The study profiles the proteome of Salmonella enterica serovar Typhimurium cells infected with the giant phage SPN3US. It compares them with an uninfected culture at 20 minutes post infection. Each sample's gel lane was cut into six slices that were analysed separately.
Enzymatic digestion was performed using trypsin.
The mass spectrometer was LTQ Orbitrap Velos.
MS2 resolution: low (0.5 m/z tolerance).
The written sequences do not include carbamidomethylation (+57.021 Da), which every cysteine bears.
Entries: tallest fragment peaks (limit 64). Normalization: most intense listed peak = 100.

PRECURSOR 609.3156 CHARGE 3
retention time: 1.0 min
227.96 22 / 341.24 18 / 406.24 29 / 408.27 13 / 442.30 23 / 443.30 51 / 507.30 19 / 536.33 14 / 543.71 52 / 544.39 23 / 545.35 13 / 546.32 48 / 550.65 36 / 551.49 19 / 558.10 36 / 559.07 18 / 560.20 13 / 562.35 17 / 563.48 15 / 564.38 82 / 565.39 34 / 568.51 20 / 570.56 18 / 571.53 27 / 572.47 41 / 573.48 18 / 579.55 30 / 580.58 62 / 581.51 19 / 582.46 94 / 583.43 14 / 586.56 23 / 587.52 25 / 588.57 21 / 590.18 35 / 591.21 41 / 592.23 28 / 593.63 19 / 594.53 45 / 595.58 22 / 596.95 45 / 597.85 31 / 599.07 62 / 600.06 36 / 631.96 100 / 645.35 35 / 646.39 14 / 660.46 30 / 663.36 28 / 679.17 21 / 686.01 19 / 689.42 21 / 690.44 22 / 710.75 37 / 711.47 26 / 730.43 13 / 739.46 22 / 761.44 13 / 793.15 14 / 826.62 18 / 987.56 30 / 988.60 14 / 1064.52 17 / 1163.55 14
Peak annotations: b(12)²⁺ 631.96, b(11)²⁺ 582.46, y(6) 564.38, y(12)²⁺ 599.07, b(14)²⁺ 710.75, y(6) isotope 565.39, b(13)²⁺ 660.46, y(4) 406.24, y(7) 663.36, y(15)²⁺ or b(15)²⁺ 739.46, y(5) 507.30, b(17)²⁺ 826.62, b(10) 1064.52, b(11) 1163.55, b(15)-H2O²⁺ or y(15)-H2O²⁺ 730.43
Best candidate: KGYPLAYVGDVVGTGSSR
Probability correct: 0.99
Mods: none
Chemical formula: C81H128N22O26
Monoisotopic mass: 1824.9370 Da
Bond coverage: 7 of 17